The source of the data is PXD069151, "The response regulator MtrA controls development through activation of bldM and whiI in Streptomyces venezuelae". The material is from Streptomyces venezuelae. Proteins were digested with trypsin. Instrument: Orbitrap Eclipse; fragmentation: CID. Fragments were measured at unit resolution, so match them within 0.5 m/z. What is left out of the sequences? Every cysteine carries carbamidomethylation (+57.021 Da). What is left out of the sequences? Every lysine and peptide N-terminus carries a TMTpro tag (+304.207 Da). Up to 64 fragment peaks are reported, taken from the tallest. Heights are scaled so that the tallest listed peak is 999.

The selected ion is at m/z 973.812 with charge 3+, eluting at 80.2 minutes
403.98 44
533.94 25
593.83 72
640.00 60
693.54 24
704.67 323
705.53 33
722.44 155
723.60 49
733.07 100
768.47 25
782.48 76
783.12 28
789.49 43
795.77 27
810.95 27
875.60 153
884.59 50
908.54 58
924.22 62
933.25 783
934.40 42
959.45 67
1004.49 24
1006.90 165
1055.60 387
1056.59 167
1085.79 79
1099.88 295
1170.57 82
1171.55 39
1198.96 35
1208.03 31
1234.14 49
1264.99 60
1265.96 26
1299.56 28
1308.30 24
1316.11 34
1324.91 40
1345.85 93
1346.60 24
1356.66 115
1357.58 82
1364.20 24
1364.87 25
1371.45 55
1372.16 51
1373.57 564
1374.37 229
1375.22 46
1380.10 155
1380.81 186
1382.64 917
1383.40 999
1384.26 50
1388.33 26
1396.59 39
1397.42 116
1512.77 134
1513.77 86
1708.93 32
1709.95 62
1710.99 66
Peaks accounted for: 722.44 y6, 908.54 y7, 1055.60 y8, 1170.57 y9, 1299.56 y10, 1356.66 y11, 1512.77 y13, 403.98 b6++, 533.94 b8++, 640.00 b10++, 704.67 b11++, 733.07 b12++, 782.48 b13++, 810.95 b14++, 933.25 b16++, 1006.90 b17++, 1099.88 b18++, 1234.14 b21++, 1373.57 b23++, 789.49 b6-NH3, 924.22 b16-H2O++, 1364.20 b23-H2O++, 875.60 b15++ or a7, 723.60 y6 M+1, 1056.59 y8 M+1, 1171.55 y9 M+1, 1357.58 y11 M+1, 1513.77 y13 M+1
Sequence: SGGSGRPYLVEGVGEDFWPTAYDR
Certainty: confident, 99%
Next best: none in contention
Calculated mass: 2918.4160 Da
Intensity explained: 52%
Cleavages seen: 13 of 23
Cleavage: one end was not made by the enzyme
Order taken from the database: S1-R6, P7-Y8, L9-V10, P19-A21, Y22-D23